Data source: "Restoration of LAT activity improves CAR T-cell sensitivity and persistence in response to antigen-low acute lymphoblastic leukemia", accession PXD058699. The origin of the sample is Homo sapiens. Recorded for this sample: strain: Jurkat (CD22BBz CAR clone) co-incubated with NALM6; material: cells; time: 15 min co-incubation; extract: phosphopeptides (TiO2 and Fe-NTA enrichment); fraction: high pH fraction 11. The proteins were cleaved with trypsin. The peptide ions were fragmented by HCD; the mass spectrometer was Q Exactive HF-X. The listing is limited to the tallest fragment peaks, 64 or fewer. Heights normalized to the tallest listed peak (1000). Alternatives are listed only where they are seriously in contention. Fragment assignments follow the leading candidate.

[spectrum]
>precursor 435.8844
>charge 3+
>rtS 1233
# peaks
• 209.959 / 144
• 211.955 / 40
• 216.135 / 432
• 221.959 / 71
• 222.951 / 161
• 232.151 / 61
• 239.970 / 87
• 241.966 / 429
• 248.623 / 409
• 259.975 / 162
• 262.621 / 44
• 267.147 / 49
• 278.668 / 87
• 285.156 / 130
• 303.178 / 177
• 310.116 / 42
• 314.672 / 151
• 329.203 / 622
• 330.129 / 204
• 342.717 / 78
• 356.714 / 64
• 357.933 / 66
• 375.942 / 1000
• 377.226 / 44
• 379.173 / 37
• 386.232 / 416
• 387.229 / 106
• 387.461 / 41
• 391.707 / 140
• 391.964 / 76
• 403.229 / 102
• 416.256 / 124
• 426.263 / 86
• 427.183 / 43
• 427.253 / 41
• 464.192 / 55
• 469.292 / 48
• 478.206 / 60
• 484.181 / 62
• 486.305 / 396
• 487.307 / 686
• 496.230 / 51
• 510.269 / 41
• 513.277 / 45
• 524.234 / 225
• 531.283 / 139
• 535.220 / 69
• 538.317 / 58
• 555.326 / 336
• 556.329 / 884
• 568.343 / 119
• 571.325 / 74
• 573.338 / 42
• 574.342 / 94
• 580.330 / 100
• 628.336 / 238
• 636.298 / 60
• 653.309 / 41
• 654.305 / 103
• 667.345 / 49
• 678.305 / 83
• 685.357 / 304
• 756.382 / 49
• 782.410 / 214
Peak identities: 416.256 y4, 531.283 y5, 628.336 y6, 314.672 y6 2+, 685.357 y7, 782.410 y8, 391.707 y8 2+, 330.129 b2, 427.183 b3, 524.234 b4, 262.621 b4 2+, 678.305 b6, 513.277 y5-H2O, 667.345 y7-H2O, 232.151 b2-H3PO4, 329.203 b3-H3PO4, 580.330 b6-H3PO4, 310.116 int(DGH), 478.206 int(PDGHA)
Suggested sequence: R(+6)S(ph)PPPGPDGHAK(+4), 0.99
Mods: a heavy SILAC label on R1, phosphorylation on S2 and a SILAC label on K12
Precursor error: +3.2 ppm
Matched intensity: 27%
Bonds covered: 7 of 11
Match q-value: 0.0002
Source protein: tRNA (guanine-N(7)-)-methyltransferase non-catalytic subunit WDR4 (WDR4, P57081)
Location: 390-401
Observed mass: 1304.631 Da
Order taken from the database: R1-S2, G9-K12